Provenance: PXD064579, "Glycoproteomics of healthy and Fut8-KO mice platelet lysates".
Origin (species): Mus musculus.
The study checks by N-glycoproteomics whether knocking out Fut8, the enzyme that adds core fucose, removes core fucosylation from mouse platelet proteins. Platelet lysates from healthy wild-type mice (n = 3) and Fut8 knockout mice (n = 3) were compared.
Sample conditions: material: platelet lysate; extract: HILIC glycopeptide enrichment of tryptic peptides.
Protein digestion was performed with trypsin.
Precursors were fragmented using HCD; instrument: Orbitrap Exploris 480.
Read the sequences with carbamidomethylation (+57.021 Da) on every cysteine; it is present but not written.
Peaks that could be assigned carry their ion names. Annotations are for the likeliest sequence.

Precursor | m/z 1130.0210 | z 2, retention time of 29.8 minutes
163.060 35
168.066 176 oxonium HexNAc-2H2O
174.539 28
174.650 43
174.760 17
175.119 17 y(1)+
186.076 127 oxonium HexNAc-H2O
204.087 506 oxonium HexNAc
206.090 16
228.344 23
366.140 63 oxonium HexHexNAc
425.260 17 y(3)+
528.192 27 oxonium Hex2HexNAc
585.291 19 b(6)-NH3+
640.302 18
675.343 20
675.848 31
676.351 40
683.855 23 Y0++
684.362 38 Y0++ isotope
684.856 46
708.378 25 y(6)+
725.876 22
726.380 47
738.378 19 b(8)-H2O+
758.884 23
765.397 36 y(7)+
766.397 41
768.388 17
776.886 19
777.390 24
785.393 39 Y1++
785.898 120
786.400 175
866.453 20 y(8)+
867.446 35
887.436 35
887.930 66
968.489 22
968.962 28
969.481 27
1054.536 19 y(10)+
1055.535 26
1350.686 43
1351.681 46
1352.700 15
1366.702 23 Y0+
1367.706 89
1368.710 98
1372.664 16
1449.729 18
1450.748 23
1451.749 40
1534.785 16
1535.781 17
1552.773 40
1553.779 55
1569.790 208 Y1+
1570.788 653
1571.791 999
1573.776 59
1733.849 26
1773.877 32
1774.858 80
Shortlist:
1. VVN(+892.32)STTGPGEHLR [0.90]
PTMs: an N-glycan of composition HexNAc2Hex3 on N3
Elemental formula: C91H151N21O45
Calculated monoisotopic mass: 2258.0173 Da
Share of listed intensity explained: 29%
Bond coverage: 6 of 12
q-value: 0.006
Neutral mass: 2258.027 Da